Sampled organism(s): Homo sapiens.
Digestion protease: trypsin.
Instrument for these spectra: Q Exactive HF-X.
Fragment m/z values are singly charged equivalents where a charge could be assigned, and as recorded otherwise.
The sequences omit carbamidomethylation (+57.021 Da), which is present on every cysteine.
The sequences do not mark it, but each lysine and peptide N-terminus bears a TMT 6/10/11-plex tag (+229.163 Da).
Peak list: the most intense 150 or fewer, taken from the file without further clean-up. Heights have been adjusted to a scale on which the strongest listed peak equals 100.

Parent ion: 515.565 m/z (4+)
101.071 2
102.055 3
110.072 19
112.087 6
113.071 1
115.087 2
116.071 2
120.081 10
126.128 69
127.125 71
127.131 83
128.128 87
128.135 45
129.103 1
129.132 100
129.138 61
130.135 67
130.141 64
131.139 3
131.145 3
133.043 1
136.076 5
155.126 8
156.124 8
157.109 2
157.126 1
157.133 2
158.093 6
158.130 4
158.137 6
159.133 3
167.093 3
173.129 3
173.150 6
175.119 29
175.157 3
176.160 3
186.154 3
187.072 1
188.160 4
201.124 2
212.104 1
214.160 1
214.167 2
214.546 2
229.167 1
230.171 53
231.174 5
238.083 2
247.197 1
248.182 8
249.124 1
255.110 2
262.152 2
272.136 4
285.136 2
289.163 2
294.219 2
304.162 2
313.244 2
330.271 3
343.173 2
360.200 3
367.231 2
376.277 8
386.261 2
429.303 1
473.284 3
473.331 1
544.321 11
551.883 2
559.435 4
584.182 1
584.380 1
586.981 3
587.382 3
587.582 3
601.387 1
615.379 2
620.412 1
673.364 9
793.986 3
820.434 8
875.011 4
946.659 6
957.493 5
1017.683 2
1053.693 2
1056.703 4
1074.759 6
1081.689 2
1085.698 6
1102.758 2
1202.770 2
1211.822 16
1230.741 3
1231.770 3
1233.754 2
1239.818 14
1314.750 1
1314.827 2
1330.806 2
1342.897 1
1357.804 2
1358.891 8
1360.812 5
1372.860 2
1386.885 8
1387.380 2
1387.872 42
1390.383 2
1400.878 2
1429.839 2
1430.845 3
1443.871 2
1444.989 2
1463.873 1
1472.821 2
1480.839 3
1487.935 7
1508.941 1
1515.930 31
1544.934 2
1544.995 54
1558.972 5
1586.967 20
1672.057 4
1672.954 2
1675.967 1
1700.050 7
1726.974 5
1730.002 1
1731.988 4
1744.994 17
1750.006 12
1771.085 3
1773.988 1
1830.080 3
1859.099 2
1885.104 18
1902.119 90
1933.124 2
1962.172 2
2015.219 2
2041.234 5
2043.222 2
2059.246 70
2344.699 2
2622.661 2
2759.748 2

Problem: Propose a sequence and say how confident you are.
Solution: KGTKHFEALANR
Est. probability: 0.99

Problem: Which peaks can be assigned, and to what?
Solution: {"102.055": "immonium E", "110.072": "immonium H", "112.087": "immonium R-NH3", "120.081": "immonium F", "126.128": "reporter ion", "127.125": "reporter ion", "127.131": "reporter ion", "128.128": "reporter ion", "128.135": "reporter ion", "129.132": "reporter ion", "129.138": "reporter ion", "130.135": "reporter ion", "130.141": "reporter ion", "131.139": "reporter ion", "131.145": "reporter ion", "157.109": "y1-H2O", "158.093": "y1-NH3", "175.119": "y1", "230.171": "cleaved tag", "231.174": "cleaved tag isotope", "272.136": "y2-NH3", "289.163": "y2", "294.219": "b1++", "343.173": "y3-NH3", "360.200": "y3", "473.284": "y4", "544.321": "y5", "551.883": "b4++", "559.435": "a1", "620.412": "b5++", "673.364": "y6", "793.986": "b8++", "820.434": "y7", "957.493": "y8", "1074.759": "a4", "1102.758": "b4", "1211.822": "a5", "1239.818": "b5", "1314.750": "y9", "1358.891": "a6", "1386.885": "b6", "1472.821": "y11", "1487.935": "a7", "1515.930": "b7", "1558.972": "a8", "1586.967": "b8", "1672.057": "a9", "1700.050": "b9", "1771.085": "b10", "2059.246": "prec"}

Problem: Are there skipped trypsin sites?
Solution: 2 left uncut: after K1 and K4.

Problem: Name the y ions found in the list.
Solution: y1, y2, y3, y4, y5, y6, y7, y8, y9 and y11.

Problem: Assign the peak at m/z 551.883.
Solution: At m/z 551.883: b4++, corresponding to the first 4 residues (KGTK), charge 2+.

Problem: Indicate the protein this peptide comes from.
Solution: Protein transport protein Sec23A (SEC23A, Q15436), residues 326 to 337.